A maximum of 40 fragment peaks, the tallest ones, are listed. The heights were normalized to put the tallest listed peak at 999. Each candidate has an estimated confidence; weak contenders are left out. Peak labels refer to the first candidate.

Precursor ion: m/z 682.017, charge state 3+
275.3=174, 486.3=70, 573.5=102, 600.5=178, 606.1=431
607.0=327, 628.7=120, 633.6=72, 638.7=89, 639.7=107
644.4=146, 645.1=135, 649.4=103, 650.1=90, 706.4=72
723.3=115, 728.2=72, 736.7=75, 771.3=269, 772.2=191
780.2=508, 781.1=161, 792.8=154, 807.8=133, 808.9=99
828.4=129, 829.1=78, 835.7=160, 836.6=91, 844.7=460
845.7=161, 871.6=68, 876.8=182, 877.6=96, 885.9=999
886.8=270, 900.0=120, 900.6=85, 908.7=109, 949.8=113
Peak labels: 275.3: y2 +KK; 573.5: y10^2+; 723.3: y13^2+ +AID; 780.2: y14^2+ +N; 844.7: y15^2+ +E; 908.7: y16^2+ +K; 606.1: y16^3+; 486.3: b4; 628.7: b11^2+; 728.2: b13^2+ +QA; 792.8: b14^2+ +E; 828.4: b15^2+ +A; 885.9: b16^2+ +D; 949.8: b17^2+ +K; 633.6: b17^3+; 871.6: a8; 644.4: y6-NH3 or y17^3+
Match: LDKENAIDRAEQAEADKK
Estimated confidence: 50%
Lower-ranked matches: LDKENALDRAEQAEADKK [50%]
Observed mass: 2043.029 Da

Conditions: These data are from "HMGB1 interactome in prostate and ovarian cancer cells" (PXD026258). The sample analysed here came from Homo sapiens. Sample conditions: material: cancer cells. The proteins underwent trypsin digestion. Instrument: LTQ Orbitrap Velos; fragmentation: CID. Fragment tolerance: 0.5 m/z.